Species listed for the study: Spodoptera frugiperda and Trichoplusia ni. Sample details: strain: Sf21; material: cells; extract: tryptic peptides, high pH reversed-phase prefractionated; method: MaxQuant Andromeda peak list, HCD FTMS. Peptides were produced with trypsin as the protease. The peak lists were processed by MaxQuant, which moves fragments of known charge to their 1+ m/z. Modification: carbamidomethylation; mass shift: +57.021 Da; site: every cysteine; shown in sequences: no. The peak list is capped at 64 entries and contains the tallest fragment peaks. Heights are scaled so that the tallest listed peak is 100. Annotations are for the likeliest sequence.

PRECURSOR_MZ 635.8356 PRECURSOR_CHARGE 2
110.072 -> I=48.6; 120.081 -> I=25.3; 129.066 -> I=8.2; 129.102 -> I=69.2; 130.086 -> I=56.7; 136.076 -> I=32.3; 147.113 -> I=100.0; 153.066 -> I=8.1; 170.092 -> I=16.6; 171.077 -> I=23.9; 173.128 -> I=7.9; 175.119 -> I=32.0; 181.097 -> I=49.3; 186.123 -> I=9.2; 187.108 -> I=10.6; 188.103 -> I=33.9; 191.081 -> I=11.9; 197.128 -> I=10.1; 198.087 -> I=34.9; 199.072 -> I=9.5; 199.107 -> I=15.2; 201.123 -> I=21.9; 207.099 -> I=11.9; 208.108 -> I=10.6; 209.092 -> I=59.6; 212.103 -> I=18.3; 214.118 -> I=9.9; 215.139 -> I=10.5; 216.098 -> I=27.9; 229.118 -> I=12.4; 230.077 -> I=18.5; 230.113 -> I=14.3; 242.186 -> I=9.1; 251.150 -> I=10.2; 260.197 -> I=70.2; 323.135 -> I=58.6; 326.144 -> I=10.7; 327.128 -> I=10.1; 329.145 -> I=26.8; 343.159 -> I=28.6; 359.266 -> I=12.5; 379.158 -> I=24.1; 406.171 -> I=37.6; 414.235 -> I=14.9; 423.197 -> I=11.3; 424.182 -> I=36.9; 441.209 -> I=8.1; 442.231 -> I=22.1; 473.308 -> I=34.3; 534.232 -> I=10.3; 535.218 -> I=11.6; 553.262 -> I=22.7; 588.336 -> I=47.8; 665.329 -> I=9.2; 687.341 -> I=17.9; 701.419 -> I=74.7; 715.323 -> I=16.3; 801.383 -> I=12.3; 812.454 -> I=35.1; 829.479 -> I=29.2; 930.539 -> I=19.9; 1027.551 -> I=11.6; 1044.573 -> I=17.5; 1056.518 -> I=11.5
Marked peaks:
y(1)-H2O	129.102
y(1)-NH3	130.086
y(1)	147.113
int(NV-CO)	186.123
int(NT-CO)	188.103
int(NT-H2O)	198.087
a(2)	199.107
int(LD-CO)	201.123
b(2)-H2O	209.092
int(PN)	212.103
int(NV)	214.118
int(NT)	216.098
int(LD)	229.118
int(DN)	230.077
int(TQ)	230.113
y(2)-H2O	242.186
y(2)	260.197
b(3)-H2O	323.135
int(DNV)	329.145
int(LDN)	343.159
y(3)	359.266
b(4)-H2O	424.182
int(PNTQ)	441.209
int(LDNV)	442.231
y(4)	473.308
y(5)	588.336
b(6)-H2O	665.329
y(6)	701.419
y(7)-NH3	812.454
y(7)	829.479
y(9)-NH3	1027.551
y(9)	1044.573
Candidate peptides:
* EPNTQLDNVLK	firm
Molecular formula: C54H91N15O20
Calculated monoisotopic mass: 1269.6565 Da
Error: +0.1 ppm
Intensity explained: 65%
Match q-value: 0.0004
Measured neutral mass: 1269.657 Da
Order not fixed by the main ion series: E1-P2, N3-T4